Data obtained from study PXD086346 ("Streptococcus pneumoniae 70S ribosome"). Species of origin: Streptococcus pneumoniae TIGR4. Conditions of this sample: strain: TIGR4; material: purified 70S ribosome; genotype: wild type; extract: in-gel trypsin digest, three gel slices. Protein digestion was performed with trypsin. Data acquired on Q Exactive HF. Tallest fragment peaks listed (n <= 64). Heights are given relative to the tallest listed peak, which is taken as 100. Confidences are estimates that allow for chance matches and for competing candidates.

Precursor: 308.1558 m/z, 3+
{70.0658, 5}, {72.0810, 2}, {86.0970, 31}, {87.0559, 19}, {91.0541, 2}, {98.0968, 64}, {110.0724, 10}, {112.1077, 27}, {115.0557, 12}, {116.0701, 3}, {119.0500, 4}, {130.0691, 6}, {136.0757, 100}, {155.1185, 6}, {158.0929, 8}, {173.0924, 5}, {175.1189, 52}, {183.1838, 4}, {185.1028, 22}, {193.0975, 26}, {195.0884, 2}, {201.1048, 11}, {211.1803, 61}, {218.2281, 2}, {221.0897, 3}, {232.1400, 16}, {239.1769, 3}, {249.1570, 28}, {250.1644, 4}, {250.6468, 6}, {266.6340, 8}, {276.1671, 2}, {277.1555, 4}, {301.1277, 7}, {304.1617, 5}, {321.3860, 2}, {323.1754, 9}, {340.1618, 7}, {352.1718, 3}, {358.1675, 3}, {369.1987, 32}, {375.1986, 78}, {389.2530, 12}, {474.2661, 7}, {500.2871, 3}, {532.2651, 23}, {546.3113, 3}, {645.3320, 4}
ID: GGYLYHGR - firm
Modifications: none; Elemental formula: C42H59N13O11; Precursor mass error: -0.1 ppm; Explained intensity: 53%; Bond coverage: 5 of 7; Protein match: Large ribosomal subunit protein uL18 (rplR, Q97SU6); Location: 96-103; Species: Streptococcus pneumoniae; Stretches of unproven order: G1-Y3
Marked peaks: 86.0970 -> imm(L/I), 87.0559 -> a2, 110.0724 -> imm(H), 136.0757 -> imm(Y), 158.0929 -> y1-NH3, 175.1189 -> y1, 185.1028 -> y3 2+, 193.0975 -> internal GY-CO, 195.0884 -> internal HG, 221.0897 -> internal GY, 232.1400 -> y2, 249.1570 -> internal YL-CO, 266.6340 -> y4 2+, 277.1555 -> internal YL, 301.1277 -> internal YH, 323.1754 -> y5 2+, 352.1718 -> y3-NH3, 369.1987 -> y3, 532.2651 -> y4